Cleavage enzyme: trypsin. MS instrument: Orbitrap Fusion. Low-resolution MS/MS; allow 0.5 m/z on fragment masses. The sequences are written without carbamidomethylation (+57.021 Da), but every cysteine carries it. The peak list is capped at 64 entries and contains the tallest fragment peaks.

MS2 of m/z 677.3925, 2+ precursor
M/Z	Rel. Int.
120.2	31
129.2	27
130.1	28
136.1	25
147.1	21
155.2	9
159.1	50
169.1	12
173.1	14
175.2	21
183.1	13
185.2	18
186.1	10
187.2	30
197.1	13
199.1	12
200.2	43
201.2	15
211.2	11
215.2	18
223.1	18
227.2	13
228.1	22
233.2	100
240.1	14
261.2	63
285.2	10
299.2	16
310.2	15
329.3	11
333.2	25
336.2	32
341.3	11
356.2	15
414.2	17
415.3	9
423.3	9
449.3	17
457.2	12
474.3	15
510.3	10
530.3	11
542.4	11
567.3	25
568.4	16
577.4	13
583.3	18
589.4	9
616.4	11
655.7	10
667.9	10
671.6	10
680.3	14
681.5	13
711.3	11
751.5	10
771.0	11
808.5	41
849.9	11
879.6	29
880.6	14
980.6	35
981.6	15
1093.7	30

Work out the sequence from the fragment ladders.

The precursor at m/z 677.3925 with charge 2+ has a neutral mass of 1352.770 Da.

The y ions, taken from the C-terminus, build up from water plus a proton (19.018):
y1 147.1: +128.1 = K/Q
y2 310.2: +163.1 = Y
y3 423.3: +113.1 = L/I
y4 510.3: +87.0 = S
y5 567.3: +57.0 = G
y6 680.3: +113.0 = L/I
y7 751.5: +71.2 = A
y8 808.5: +57.0 = G
y9 879.6: +71.1 = A
y10 980.6: +101.0 = T
y11 1093.7: +113.1 = L/I
Remainder from the last y ion to MH+: 260.1 = a gap, perhaps E + M, or F + L/I, or L/I + M(+15.99), or P + Y

That gives <260.1>LTAGALGSLY(K/Q); these steps do not settle the rest. L stands for leucine or isoleucine, which have the same mass.

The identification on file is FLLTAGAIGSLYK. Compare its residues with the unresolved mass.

FL accounts for the 260.1 gap (calc. 260.152).
Peptide mass: 1352.770 Da (calculated).

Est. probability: 99%
Ions assigned:
ion	m/z
a2+	233.2
b2+	261.2
y8+	808.5
y10+	980.6
y11+	1093.7
y9+	879.6
y1-H2O+	129.2
Y immonium	136.1
y5+	567.3
y1+	147.1
b3-H2O+	356.2
y10+ isotope	981.6
y2+	310.2
y9+ isotope	880.6
y6+	680.3
y7+	751.5
y4+	510.3
y3+	423.3